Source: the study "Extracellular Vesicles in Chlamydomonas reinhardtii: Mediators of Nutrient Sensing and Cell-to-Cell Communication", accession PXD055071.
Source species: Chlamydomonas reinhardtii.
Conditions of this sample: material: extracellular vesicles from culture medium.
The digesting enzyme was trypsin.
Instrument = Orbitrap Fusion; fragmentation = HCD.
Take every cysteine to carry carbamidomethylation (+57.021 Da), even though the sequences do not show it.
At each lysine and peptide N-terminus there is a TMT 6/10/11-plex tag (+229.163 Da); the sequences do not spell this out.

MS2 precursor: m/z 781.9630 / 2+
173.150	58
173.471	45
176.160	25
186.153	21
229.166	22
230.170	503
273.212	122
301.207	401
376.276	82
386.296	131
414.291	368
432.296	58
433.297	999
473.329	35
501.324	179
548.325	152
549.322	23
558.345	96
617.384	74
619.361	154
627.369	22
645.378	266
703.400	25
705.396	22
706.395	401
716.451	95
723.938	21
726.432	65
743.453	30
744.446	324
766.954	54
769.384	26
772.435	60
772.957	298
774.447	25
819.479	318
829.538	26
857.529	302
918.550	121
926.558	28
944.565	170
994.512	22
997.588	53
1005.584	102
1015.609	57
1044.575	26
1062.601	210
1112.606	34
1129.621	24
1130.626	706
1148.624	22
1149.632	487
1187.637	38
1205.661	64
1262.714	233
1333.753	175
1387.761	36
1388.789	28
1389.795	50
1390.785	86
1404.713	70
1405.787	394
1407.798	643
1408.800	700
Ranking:
1) LEFSLVDPGK	likely, 65%
2) LEFSLDVPGK	long shot, 5%
These differ by one swap of neighbours.
Peaks accounted for, taking the likeliest candidate:
376.276 → y1 +K
433.297 → y2 +G
645.378 → y4 +DP
744.446 → y5 +V
857.529 → y6 +L
944.565 → y7 +S
619.361 → b3 +LEF
706.395 → b4 +S
819.479 → b5 +L
918.550 → b6 +V
1130.626 → b8 +DP
1187.637 → b9 +G
627.369 → y4-H2O
726.432 → y5-H2O
926.558 → y7-H2O
1112.606 → b8-H2O
772.957 → parent-H2O(2+)
230.170 → whole tag